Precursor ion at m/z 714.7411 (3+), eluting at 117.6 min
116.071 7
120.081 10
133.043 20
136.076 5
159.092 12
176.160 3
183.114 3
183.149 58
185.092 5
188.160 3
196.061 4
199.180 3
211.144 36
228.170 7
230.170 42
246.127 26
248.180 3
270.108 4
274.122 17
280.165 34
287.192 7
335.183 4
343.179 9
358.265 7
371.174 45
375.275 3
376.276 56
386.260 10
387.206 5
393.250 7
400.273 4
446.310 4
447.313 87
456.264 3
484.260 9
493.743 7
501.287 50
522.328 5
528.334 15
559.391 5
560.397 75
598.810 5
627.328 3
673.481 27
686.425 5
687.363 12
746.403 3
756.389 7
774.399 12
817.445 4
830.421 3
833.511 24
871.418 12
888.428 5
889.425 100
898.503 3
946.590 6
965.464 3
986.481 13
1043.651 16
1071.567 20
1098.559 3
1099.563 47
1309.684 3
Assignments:
m/z 133.043: imm. C(cam)
m/z 159.092: imm. W
m/z 183.149: internal PL-CO
m/z 211.144: internal PL
m/z 230.170: whole tag
m/z 246.127: internal LC[Carbamidomethyl]-CO
m/z 274.122: internal LC[Carbamidomethyl]
m/z 287.192: b1
m/z 358.265: a2
m/z 371.174: internal PLC[Carbamidomethyl]
m/z 376.276: y1
m/z 386.260: b2
m/z 387.206: internal LC[Carbamidomethyl]I
m/z 447.313: y2
m/z 484.260: internal LPLC[Carbamidomethyl]
m/z 501.287: b3
m/z 522.328: y7²⁺
m/z 560.397: y3
m/z 673.481: y4
m/z 687.363: b4
m/z 746.403: a5
m/z 756.389: b5-H2O
m/z 774.399: b5
m/z 833.511: y5
m/z 871.418: b6-H2O
m/z 889.425: b6
m/z 946.590: y6
m/z 986.481: b7
m/z 1043.651: y7
m/z 1071.567: a8
m/z 1099.563: b8
Peptide call: [TMT6plex]-GVDWSDPLPLC[Carbamidomethyl]IIAK[TMT6plex]
Match confidence: confident
Formula: C93[13C]8H162N20[15N]2O26S
Calculated monoisotopic mass: 2141.1960 Da
Backbone bonds with an ion: 14 of 14
Observed mass: 2141.201 Da
Order taken from the database: none

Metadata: Taxon: Canis lupus familiaris. Experimental condition: material: blood plasma. The sample was digested using trypsin. Source instrument: Q Exactive Plus.